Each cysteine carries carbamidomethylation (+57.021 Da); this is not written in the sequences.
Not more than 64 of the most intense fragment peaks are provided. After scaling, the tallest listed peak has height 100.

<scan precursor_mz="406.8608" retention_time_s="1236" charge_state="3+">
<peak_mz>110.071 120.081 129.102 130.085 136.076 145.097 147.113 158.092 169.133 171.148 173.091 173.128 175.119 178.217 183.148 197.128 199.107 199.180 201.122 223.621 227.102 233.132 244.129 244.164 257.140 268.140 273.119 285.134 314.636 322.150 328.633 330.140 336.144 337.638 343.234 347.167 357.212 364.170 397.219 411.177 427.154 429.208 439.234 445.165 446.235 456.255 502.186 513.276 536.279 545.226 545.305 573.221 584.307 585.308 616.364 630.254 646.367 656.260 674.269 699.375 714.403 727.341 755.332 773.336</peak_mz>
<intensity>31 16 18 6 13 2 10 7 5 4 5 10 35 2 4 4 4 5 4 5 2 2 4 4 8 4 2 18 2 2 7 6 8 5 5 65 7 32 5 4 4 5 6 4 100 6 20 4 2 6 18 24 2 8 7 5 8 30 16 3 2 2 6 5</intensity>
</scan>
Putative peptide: HFCGATVVGDR
Confidence in the match: 0.99
PTMs: only the fixed ones
Monoisotopic mass: 1217.5611 Da
Error: -0.5 ppm
Backbone bonds with an ion: 8 of 10
Observed mass: 1217.561 Da
Labelled peaks:
110.071 immonium H
120.081 immonium F
145.097 int AT-CO
158.092 y1-NH3
173.091 int AT
173.128 int TV-CO
175.119 y1
201.122 int TV
223.621 y4^2
257.140 a2
273.119 y2-NH3
285.134 b2
328.633 b6-H2O^2
330.140 y3-NH3
337.638 b6^2
347.167 y3
357.212 int TVVG
427.154 b3-H2O
429.208 y4-NH3
445.165 b3
446.235 y4
502.186 b4
545.226 a5
545.305 y5
573.221 b5
656.260 b6-H2O
674.269 b6
699.375 y7-H2O
755.332 b7-H2O
773.336 b7

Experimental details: Sample details: run type: standard; material: synthetic tryptic peptide pool. Measured on Orbitrap Fusion ETD (HCD). Origin: chemical peptide synthesis.